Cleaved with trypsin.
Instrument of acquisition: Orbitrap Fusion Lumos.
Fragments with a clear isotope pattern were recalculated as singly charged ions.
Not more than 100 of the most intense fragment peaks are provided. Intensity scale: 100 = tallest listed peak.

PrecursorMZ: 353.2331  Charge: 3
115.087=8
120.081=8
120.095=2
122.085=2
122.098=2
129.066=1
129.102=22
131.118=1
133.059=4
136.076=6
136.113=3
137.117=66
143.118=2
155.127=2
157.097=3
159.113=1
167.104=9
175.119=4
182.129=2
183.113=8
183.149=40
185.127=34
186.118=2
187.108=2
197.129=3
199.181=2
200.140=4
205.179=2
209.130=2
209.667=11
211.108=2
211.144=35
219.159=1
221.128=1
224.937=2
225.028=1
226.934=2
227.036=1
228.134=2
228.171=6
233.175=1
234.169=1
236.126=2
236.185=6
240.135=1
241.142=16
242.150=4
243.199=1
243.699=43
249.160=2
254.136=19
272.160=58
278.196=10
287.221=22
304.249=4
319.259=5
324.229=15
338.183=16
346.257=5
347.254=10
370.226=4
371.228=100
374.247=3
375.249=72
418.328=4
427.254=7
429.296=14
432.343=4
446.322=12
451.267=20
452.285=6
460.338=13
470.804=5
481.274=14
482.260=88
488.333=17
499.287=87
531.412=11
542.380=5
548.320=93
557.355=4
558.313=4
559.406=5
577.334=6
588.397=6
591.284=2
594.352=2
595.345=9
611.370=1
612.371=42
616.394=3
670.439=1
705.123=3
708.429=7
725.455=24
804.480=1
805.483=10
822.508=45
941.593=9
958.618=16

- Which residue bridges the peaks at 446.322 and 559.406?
  That is a gap of 113.084, so it matches leucine or isoleucine (L/I) (residue mass 113.084).

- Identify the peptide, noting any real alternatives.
  VK[+8.0142]PLLQVSR[+10.0083]
Confidence: 99%

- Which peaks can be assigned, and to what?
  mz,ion
159.11,int VS-CO
183.15,int PL-CO
185.13,y1
186.12,y3++
187.11,int VS
200.14,int QV-CO
211.14,int PL
219.16,b2-NH3
228.13,int QV
234.17,int K[+8.0142]P
236.19,b2
241.14,y4-H2O++
242.15,int LQ
272.16,y2
324.23,int PLL
347.25,int K[+8.0142]PL
371.23,y3
418.33,a4
429.30,b4-NH3
446.32,b4
452.29,int PLLQ
460.34,int K[+8.0142]PLL
470.80,y8-H2O++
481.27,y4-H2O
482.26,y4-NH3
499.29,y4
531.41,a5
542.38,b5-NH3
559.41,b5
595.35,y5-NH3
612.37,y5
670.44,b6-NH3
708.43,y6-NH3
725.46,y6
805.48,y7-NH3
822.51,y7
941.59,y8-NH3
958.62,y8

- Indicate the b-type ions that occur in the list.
  b2, b4 and b5.

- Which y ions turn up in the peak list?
  y1, y2, y3, y4, y5, y6, y7 and y8.

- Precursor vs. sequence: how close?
  Using the theoretical m/z of 353.2331, one obtains an error of 0.0 ppm.